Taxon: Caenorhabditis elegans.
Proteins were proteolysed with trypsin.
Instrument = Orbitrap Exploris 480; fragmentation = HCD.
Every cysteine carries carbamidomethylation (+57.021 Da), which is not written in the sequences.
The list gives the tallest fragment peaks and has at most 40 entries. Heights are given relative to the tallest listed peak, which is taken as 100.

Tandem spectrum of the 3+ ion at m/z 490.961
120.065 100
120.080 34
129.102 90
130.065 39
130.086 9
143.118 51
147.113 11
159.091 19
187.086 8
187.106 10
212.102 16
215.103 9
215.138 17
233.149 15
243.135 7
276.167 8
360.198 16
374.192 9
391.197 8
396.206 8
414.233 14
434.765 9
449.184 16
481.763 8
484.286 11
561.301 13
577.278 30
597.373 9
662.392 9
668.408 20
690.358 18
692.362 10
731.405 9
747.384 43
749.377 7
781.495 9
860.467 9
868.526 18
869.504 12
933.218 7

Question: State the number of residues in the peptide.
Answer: 13 residues.

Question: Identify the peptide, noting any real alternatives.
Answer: FKDVLSLALHSLK (confidence 0.99)

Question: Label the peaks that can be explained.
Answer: immonium F = 120.08, y1-H2O+ = 129.10, y1-NH3+ = 130.09, y1+ = 147.11, b2+ = 276.17, b3+ = 391.20, y8++ = 434.77, y4+ = 484.29, y5+ = 597.37, y12++ = 662.39, y6+ = 668.41, y7+ = 781.50, y8+ = 868.53

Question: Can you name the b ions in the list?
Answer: b2 and b3.